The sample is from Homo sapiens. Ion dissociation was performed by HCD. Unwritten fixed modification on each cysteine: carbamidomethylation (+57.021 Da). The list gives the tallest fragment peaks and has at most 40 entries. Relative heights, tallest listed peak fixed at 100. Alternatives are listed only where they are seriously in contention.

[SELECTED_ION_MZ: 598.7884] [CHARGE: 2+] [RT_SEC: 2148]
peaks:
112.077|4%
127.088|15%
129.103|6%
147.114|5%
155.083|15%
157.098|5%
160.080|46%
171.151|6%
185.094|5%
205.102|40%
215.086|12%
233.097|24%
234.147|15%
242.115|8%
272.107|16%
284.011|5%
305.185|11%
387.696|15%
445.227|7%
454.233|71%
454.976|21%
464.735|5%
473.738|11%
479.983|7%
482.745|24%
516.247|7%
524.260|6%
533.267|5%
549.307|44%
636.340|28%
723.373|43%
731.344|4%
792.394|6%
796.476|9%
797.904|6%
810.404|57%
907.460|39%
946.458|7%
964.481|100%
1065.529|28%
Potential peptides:
  MTGPSSSPFASK, 0.99
PTMs: none
Elemental formula: C51H81N13O18S
Mass error: +6.6 ppm
Cleavages seen: 10 of 11
Observed mass: 1195.562 Da
Order not shown by the fragments: P8-F9
Peaks accounted for: 964.481 y10 | 454.233 y9^2 | 810.404 y8 | 549.307 y5 | 723.373 y7 | 205.102 a2 | 907.460 y9 | 1065.529 y11 | 636.340 y6 | 482.745 y10^2 | 233.097 b2 | 272.107 b3-18 | 234.147 y2 | 127.088 int. GP-28 | 155.083 int. GP | 215.086 b2-18 | 305.185 y3 | 473.738 y10-18^2 | 242.115 int. GPS | 445.227 y9-18^2 | 129.103 y1-18 | 792.394 y8-18 | 524.260 y11-18^2 | 533.267 y11^2 | 185.094 int. PS | 157.098 int. PS-28 | 147.114 y1